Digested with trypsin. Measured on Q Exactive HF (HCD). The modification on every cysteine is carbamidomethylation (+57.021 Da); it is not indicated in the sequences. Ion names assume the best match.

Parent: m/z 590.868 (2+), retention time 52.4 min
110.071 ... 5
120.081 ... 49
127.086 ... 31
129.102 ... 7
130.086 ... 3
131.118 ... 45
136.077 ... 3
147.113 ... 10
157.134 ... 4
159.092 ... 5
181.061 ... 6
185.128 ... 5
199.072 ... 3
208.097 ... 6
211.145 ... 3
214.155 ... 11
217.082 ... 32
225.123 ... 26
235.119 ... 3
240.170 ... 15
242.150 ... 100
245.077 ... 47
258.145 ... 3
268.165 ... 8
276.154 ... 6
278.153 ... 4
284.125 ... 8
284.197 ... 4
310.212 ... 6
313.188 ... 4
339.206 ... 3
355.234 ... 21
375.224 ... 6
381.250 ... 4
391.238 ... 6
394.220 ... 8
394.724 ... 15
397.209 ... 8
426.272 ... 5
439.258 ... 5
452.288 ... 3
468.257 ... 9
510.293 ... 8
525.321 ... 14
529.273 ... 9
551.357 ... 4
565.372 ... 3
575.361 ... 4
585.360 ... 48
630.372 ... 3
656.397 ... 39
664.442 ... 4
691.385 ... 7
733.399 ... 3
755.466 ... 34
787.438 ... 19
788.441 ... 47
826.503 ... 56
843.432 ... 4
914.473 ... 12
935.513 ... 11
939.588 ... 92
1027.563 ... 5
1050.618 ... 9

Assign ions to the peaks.
242.150	b2
939.588	y9
826.503	y8
585.360	y5
656.397	y6
755.466	y7
225.123	b2-NH3
355.234	b3
525.321	y10-H2O++
214.155	a2
147.113	y1
1050.618	y10-NH3
268.165	int(VAP)
129.102	y1-H2O
375.224	y3
310.212	int(PLV)
276.154	y2
439.258	int(PLVE)
185.128	int(LA)
426.272	b4
157.134	int(LA-CO)
381.250	int(VAPL)
284.197	int(LAV)
313.188	int(QLA)
130.086	y1-NH3
211.145	int(PL)
258.145	y2-H2O

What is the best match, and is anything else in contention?
LQLAVAPLVEK
Certainty: 0.99

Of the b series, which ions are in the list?
b2, b3 and b4.

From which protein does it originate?
Apolipoprotein A-II (apoa2, A0A8D3A066), residues 93 to 103; number of other genes with the same peptide: 2.